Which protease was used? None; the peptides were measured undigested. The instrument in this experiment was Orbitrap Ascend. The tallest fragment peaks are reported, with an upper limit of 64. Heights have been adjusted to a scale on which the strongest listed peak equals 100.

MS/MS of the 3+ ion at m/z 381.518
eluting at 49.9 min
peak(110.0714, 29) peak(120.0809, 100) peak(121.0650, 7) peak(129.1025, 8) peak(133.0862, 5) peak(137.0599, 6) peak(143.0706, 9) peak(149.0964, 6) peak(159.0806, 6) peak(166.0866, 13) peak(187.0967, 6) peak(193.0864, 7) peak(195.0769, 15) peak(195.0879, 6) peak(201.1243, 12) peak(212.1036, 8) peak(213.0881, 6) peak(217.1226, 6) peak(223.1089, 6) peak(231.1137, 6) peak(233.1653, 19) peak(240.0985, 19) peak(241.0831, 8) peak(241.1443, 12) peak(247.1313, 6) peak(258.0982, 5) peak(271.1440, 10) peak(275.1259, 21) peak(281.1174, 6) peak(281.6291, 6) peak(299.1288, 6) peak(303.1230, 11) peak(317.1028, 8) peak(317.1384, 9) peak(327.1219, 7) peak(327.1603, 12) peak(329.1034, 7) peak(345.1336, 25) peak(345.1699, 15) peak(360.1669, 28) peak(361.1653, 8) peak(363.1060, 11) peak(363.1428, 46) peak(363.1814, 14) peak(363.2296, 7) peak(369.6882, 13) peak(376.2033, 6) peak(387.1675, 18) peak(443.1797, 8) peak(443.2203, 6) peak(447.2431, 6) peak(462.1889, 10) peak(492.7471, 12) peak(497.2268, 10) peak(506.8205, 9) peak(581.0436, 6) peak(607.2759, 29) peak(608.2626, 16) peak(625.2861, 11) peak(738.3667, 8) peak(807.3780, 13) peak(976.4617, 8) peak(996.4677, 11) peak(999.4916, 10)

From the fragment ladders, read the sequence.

The precursor is at m/z 381.518, its charge is 3+, and its neutral mass is 1141.532 Da.

y ions read from the C-terminal end; the starting point is water plus a proton (19.018):
y1 166.0866: +147.0688 = F
y2 223.1089: +57.0223 = G
y3 360.1669: +137.0580 = H
y4 497.2268: +137.0599 = H
y5 625.2861: +128.0593 = Q
y6 738.3667: +113.0806 = L/I
Step from the last y ion to MH+: 404.17 = a gap that this step does not resolve

Combined: [404.17 Da]LQHHGF. These steps give only the mass of each gap. Mass does not tell L from I, so L stands for either.

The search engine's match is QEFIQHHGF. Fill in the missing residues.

The gap of 404.17 is QEF, calculated 404.170.
Calculated mass 1141.530 Da; observed 1141.532 Da.

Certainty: 99%
Marked peaks:
  110.0714 Imm-H
  120.0809 Imm-F
  166.0866 y1
  223.1089 y2
  240.0985 b2-H2O
  241.0831 b2-NH3
  360.1669 y3
  369.6882 y6++
  387.1675 b3-H2O
  443.2203 y7++
  497.2268 y4
  608.2626 y5-NH3
  625.2861 y5
  738.3667 y6
  996.4677 y8-H2O